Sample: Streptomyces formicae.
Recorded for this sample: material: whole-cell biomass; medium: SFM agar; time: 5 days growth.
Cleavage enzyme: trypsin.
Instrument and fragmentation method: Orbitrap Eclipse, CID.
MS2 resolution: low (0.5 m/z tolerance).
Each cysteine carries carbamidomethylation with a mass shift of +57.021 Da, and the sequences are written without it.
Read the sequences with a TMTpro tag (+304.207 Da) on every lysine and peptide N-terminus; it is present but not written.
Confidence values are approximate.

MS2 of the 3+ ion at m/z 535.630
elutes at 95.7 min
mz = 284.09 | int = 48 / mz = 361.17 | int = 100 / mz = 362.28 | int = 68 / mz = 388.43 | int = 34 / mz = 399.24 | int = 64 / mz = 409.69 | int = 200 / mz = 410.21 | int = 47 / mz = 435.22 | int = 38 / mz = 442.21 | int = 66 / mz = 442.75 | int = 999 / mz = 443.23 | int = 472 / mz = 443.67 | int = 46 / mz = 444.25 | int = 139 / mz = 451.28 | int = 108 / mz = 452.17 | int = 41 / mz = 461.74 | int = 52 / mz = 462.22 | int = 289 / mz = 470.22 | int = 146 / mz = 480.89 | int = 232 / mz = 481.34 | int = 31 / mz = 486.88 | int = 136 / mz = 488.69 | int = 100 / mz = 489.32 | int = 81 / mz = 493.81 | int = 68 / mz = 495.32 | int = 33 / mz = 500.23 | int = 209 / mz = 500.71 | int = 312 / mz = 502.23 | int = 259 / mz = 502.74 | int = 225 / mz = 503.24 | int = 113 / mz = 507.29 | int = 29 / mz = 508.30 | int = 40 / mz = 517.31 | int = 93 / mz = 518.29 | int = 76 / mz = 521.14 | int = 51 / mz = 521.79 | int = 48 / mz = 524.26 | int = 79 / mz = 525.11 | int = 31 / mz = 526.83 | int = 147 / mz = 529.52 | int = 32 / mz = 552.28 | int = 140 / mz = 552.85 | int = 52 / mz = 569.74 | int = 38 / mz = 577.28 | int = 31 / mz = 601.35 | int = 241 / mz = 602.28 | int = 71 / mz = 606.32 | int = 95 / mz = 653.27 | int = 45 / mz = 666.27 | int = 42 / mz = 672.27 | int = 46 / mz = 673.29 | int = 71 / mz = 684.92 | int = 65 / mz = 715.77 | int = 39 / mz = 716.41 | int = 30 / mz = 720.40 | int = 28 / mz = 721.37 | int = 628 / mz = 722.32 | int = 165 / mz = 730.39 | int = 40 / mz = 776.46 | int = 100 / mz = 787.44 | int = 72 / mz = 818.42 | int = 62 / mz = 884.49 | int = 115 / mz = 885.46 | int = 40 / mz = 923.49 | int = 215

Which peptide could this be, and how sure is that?
GPFDPWVDIVR, probability 99%

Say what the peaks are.
361.17 → b(4) 2+
409.69 → b(5) 2+
442.75 → y(7) 2+
500.71 → y(8) 2+
502.23 → y(4)
502.74 → b(6) 2+
552.28 → b(7) 2+
601.35 → y(5)
602.28 → y(5) 13C
606.32 → b(3)
721.37 → b(4)
722.32 → b(4) 13C
787.44 → y(6)
818.42 → b(5)
884.49 → y(7)
885.46 → y(7) 13C